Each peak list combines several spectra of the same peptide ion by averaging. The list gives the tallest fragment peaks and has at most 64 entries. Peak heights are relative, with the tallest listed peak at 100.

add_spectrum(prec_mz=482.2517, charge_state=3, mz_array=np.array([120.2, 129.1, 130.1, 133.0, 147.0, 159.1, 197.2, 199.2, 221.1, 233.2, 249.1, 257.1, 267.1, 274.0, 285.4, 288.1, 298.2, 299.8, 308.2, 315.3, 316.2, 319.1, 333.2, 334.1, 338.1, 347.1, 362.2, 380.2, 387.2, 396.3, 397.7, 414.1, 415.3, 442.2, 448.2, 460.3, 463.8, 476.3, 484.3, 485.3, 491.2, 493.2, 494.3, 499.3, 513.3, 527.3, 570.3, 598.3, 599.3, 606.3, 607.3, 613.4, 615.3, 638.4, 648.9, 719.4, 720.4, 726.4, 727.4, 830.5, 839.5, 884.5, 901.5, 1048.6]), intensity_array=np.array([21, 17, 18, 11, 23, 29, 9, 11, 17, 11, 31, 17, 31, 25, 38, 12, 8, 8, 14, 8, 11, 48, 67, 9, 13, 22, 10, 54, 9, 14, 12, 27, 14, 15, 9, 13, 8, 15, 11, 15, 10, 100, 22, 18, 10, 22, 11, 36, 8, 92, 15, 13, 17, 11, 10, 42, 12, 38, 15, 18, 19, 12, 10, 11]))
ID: IEHFAQLLC[Carbamidomethyl]WK
How sure: 99%
PTMs: carbamidomethylation on C9
Monoisotopic mass: 1443.7333 Da
Matched intensity: 54%
Backbone bonds with an ion: 8 of 10
Order not shown by the fragments: I1-H3
Interpreted peaks:
imm F	120.2
y1-H2O	129.1
y1-NH3	130.1
y1	147.0
imm W	159.1
b5^2	299.8
y2-NH3	316.2
y2	333.2
b3-H2O	362.2
b3	380.2
y3	493.2
y3+i	494.3
a4	499.3
b4	527.3
b5	598.3
b5+i	599.3
y4	606.3
y4+i	607.3
y5	719.4
y5+i	720.4
b6	726.4
b6+i	727.4
b7	839.5
y7-NH3	901.5
y8-NH3	1048.6

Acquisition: Species sampled: Zea mays. Fragmentation technique: HCD. The fragment scans are low resolution (about ±0.5 m/z).